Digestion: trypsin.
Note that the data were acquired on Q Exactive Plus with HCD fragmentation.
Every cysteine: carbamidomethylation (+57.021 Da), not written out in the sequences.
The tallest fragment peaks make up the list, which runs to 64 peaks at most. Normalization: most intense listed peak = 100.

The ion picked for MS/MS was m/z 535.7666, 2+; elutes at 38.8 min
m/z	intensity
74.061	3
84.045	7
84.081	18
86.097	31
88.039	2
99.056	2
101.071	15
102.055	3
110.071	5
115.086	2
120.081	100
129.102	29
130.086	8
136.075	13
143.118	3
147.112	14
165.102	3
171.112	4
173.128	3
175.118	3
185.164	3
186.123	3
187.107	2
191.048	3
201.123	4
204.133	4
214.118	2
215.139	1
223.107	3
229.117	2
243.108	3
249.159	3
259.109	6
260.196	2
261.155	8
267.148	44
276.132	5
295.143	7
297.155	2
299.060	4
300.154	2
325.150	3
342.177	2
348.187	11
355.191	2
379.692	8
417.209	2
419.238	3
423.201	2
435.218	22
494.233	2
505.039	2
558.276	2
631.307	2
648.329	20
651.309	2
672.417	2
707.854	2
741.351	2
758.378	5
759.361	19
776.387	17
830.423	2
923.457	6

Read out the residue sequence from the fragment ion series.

Precursor m/z 535.7666 at 2+ works out to 1069.519 Da neutral mass.

Start at 19.018 (water plus a proton) and follow the y series from the C-terminus:
y1 147.112: +128.094 = K
y2 204.133: +57.021 = G
y3 261.155: +57.022 = G
y4 348.187: +87.032 = S
y5 435.218: +87.031 = S
y7 648.329: +213.111 = a gap that could be G + R, or N + V
y8 776.387: +128.058 = Q
y9 923.457: +147.070 = F
The gap from the last y ion to the whole peptide (MH+) is 147.07, which corresponds to F

Beginning at a proton (1.007), read the b ions from the N-terminus:
b2 295.143: +294.136 = maybe F + F
b3 423.201: +128.058 = Q

The steps fix FFQ<gap 213.111>SSGGK, where a mass stands for residues that they leave open.

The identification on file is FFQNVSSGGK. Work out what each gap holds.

213.111: NV, 213.111 by calculation
The peptide's calculated mass is 1069.519 Da.

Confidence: 99%
Peak annotations:
* 84.045 = Imm-Q-NH3
* 84.081 = Imm-K-NH3
* 101.071 = Imm-Q
* 120.081 = Imm-F
* 129.102 = y1-H2O
* 130.086 = y1-NH3
* 147.112 = y1
* 186.123 = y2-H2O
* 187.107 = y2-NH3
* 204.133 = y2
* 214.118 = internal NV
* 243.108 = internal QN
* 261.155 = y3
* 267.148 = a2
* 276.132 = internal FQ
* 295.143 = b2
* 342.177 = internal QNV
* 348.187 = y4
* 379.692 = y8-H2O^2+
* 417.209 = y5-H2O
* 423.201 = b3
* 435.218 = y5
* 631.307 = y7-NH3
* 648.329 = y7
* 758.378 = y8-H2O
* 759.361 = y8-NH3
* 776.387 = y8
* 923.457 = y9